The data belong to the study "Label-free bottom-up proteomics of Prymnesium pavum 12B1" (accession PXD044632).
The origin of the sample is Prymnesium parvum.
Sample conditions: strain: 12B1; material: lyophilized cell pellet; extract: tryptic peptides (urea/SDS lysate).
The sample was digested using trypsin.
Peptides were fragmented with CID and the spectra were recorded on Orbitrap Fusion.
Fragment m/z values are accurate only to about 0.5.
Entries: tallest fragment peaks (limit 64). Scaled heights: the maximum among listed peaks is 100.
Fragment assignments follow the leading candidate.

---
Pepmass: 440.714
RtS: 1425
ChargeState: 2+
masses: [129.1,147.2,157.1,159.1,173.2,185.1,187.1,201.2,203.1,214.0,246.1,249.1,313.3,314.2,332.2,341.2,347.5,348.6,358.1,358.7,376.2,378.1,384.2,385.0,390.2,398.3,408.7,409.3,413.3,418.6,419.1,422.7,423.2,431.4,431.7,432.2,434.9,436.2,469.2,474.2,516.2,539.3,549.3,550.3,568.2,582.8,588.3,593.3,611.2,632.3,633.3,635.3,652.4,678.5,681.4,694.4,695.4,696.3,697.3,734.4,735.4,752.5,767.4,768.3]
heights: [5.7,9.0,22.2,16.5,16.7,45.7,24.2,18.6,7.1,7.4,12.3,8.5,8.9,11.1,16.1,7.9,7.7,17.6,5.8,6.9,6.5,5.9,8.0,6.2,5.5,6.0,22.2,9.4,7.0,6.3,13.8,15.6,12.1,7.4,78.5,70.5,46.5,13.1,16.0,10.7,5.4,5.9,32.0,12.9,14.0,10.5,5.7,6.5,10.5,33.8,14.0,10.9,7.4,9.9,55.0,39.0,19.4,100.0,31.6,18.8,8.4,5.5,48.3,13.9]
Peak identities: 129.1 -> y1-H2O; 147.2 -> y1; 157.1 -> a2; 185.1 -> b2; 314.2 -> b3-H2O; 332.2 -> b3; 384.2 -> y6^2; 419.1 -> y3-NH3; 431.7 -> parent-H2O^2; 549.3 -> y4; 550.3 -> y4 isotope; 696.3 -> y5; 697.3 -> y5 isotope; 734.4 -> b6; 735.4 -> b6 isotope; 767.4 -> y6; 768.3 -> y6 isotope
Potential peptides: {"IAM[+15.9949]LC[+57.0215]EK": "98%"}
PTMs: oxidation on M3 and carbamidomethylation on C5
Elemental formula: C36H65N9O12S2
Theoretical neutral mass: 879.4194 Da
Intensity explained: 41%
Bond coverage: 4 of 6
Protein match: Clathrin heavy chain (AB1Y20_005212, A0AB34J4Q6)
Residues: 14-20
Protein's organism: Prymnesium parvum